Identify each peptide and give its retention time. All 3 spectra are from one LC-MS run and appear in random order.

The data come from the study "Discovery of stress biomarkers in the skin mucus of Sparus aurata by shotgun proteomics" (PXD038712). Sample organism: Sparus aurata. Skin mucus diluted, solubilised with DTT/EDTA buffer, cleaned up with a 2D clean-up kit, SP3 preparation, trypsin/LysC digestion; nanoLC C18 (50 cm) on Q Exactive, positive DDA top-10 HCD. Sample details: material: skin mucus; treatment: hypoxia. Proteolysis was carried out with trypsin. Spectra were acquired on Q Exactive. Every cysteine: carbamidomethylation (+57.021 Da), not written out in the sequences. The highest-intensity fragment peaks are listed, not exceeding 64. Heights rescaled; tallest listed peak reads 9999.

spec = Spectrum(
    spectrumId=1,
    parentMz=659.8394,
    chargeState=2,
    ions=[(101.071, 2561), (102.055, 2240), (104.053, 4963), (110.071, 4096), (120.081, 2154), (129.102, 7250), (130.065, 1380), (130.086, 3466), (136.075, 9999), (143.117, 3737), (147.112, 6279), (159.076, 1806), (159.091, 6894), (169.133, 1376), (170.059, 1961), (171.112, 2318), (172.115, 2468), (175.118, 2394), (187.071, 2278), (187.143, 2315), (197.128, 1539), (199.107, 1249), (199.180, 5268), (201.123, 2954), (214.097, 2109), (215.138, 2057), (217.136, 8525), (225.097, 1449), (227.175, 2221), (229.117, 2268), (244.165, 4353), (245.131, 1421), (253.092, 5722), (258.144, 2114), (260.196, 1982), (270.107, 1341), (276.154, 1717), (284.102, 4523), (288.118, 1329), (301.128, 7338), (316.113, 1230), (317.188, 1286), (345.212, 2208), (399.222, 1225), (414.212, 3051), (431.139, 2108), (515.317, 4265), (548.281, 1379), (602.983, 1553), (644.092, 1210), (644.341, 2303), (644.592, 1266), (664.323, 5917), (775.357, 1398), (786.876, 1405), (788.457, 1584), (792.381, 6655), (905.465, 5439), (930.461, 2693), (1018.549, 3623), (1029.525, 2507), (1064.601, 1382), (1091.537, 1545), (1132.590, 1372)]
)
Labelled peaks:
175.12 → y1
664.32 → y6
792.38 → y7
905.47 → y8
1018.55 → y9
1132.59 → y10
301.13 → b2
414.21 → b3
775.36 → y7-NH3
284.10 → b2-NH3
270.11 → internal GQ[Deamidated]T-H2O
288.12 → internal GQ[Deamidated]T
101.07 → immonium Q
159.09 → immonium W
Match: WNLLQGQ[Deamidated]TTTR, 0.90
tR = 83.6 min

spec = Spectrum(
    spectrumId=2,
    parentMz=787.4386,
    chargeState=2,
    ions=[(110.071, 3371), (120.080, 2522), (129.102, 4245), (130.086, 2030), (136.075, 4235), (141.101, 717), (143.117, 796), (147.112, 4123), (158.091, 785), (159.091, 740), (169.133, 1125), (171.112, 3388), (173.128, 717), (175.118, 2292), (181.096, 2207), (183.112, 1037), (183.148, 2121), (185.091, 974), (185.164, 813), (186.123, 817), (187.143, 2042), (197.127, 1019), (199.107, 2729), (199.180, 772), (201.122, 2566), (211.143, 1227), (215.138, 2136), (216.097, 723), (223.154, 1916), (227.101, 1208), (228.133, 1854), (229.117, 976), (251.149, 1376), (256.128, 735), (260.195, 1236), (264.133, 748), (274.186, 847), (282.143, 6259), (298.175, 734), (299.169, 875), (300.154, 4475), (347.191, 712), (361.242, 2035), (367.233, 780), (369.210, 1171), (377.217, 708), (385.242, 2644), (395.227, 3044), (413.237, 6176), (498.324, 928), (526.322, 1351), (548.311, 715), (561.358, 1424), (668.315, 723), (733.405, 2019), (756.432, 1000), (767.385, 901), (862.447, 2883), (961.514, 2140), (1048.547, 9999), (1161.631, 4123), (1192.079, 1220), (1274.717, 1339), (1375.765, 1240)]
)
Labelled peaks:
147.11 → y1
260.20 → y2
361.24 → y3
561.36 → y5
733.41 → y7
862.45 → y8
961.51 → y9
1048.55 → y10
1161.63 → y11
1274.72 → y12
1375.77 → y13
199.11 → b2
300.15 → b3
413.24 → b4
526.32 → b5
129.10 → y1-H2O
130.09 → y1-NH3
181.10 → b2-H2O
282.14 → b3-H2O
395.23 → b4-H2O
171.11 → a2
385.24 → a4
498.32 → a5
173.13 → internal IS-CO
183.11 → internal IS-H2O
187.14 → internal TL-CO
197.13 → internal TL-H2O
201.12 → internal IS
215.14 → internal TL
229.12 → internal VE
Match: PTTLISVEGDTVTLK, 0.99
tR = 104.0 min

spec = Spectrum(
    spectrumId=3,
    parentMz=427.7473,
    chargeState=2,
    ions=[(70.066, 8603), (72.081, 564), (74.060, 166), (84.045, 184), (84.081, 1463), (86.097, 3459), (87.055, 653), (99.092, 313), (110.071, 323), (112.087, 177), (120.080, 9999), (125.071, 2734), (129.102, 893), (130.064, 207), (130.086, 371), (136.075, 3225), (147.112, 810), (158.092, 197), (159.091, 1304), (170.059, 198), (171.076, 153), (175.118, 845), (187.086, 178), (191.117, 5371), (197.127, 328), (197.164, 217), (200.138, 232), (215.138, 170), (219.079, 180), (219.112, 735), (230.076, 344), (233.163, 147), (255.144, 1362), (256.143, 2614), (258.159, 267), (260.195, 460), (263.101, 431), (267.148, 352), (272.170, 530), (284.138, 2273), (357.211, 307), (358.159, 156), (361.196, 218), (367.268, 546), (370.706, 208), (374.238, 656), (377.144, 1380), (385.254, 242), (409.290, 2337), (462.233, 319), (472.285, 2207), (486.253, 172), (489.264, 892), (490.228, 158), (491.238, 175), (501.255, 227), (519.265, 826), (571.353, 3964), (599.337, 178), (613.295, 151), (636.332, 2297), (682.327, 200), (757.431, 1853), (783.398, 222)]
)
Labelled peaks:
175.12 → y1
272.17 → y2
385.25 → y3
472.29 → y4
571.35 → y5
757.43 → y6
284.14 → b2
158.09 → y1-NH3
255.14 → y2-NH3
370.71 → y6-NH3++
256.14 → a2
70.07 → immonium P
72.08 → immonium V
86.10 → immonium L/I
112.09 → immonium R-NH3
159.09 → immonium W
Match: PWVSLPR, 0.99
tR = 77.8 min